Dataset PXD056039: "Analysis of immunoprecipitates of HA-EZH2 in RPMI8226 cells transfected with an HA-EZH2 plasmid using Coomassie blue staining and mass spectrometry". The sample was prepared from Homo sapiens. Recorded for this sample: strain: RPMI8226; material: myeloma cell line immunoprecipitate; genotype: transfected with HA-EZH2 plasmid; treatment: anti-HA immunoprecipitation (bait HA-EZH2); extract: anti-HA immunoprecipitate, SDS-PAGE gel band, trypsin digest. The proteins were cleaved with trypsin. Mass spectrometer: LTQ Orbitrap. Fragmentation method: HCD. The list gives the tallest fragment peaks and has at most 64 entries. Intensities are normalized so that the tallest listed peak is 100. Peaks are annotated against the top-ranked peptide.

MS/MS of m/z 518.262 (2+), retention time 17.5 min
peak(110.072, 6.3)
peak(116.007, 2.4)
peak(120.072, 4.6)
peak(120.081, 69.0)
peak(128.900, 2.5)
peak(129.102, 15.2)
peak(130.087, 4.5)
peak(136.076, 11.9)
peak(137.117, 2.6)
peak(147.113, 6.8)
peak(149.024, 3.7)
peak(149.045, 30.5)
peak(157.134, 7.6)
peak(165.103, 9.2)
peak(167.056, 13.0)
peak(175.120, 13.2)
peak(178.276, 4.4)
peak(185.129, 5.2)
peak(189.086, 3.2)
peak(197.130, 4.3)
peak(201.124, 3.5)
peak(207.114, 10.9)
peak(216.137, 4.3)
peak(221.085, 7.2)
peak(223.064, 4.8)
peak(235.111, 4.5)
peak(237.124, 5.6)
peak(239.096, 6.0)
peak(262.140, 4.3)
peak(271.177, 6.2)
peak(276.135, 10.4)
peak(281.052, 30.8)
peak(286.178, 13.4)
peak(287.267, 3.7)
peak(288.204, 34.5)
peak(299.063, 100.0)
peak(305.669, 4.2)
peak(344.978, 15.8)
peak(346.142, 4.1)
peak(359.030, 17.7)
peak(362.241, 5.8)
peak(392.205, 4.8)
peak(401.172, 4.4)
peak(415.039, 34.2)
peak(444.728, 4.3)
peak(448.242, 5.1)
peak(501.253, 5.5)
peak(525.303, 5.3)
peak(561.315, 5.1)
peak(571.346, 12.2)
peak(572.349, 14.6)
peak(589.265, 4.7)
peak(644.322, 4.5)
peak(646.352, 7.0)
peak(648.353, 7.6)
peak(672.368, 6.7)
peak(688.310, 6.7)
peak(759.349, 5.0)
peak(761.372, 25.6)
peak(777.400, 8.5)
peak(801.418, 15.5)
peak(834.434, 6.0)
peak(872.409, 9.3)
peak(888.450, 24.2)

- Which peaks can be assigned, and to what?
  * 147.113 = y1
* 362.241 = y3
* 525.303 = y4
* 672.368 = y5
* 801.418 = y6
* 888.450 = y7
* 444.728 = y7++
* 235.111 = b2
* 129.102 = y1-H2O
* 130.087 = y1-NH3
* 392.205 = y6-H2O++
* 346.142 = b3-H2O
* 207.114 = a2
* 120.081 = imm. F
* 136.076 = imm. Y

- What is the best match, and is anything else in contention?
  #1 FSEFYSKK, probability 99%

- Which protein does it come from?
  Ubiquitin-like domain-containing CTD phosphatase 1 (UBLCP1, Q8WVY7), residues 239 to 246.